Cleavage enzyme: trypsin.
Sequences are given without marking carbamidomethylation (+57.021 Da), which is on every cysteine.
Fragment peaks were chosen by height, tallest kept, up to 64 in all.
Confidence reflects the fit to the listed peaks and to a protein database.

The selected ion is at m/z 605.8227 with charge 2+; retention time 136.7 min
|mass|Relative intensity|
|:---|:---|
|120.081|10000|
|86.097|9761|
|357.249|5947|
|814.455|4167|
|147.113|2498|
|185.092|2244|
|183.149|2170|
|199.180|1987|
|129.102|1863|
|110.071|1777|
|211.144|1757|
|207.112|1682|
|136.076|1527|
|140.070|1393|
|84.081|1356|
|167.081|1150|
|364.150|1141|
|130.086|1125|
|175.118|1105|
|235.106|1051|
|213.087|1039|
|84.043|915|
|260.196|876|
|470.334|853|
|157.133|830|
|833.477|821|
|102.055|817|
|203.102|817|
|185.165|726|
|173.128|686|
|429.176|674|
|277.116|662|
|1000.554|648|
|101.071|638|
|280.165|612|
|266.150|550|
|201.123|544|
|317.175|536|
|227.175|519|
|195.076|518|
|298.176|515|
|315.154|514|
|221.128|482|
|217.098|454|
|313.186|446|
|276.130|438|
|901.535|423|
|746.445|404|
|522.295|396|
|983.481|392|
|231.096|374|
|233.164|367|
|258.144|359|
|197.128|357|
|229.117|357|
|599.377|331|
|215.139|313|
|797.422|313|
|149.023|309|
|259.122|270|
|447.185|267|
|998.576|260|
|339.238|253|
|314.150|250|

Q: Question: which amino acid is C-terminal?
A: Residue: lysine (K).

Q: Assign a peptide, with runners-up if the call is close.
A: {"ETFSFEIPLK": "very high"}

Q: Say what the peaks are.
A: {"immonium F": 120.081, "immonium L/I": 86.097, "y3+": 357.249, "y1+": 147.113, "IP-CO internal": 183.149, "y1-H2O+": 129.102, "IP internal": 211.144, "FS-CO internal": 207.112, "immonium K-NH3": 84.081, "SFE internal": 364.150, "y1-NH3+": 130.086, "FS internal": 235.106, "b2-H2O+": 213.087, "y2+": 260.196, "y4+": 470.334, "y7+": 833.477, "a1+": 102.055, "a2+": 203.102, "FE internal": 277.116, "FS-H2O internal": 217.098, "y6+": 746.445, "b2+": 231.096, "y5+": 599.377, "b4-H2O+": 447.185, "y3-H2O+": 339.238}

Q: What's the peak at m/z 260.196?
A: m/z 260.196, ion y2+, the last 2 residues (LK), charge 1+.

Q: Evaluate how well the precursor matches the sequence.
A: The calculated m/z comes out at 605.8213, for an error of +2.2 ppm.

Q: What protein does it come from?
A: omega-amidase (A0A5K4F420), residues 138 to 147.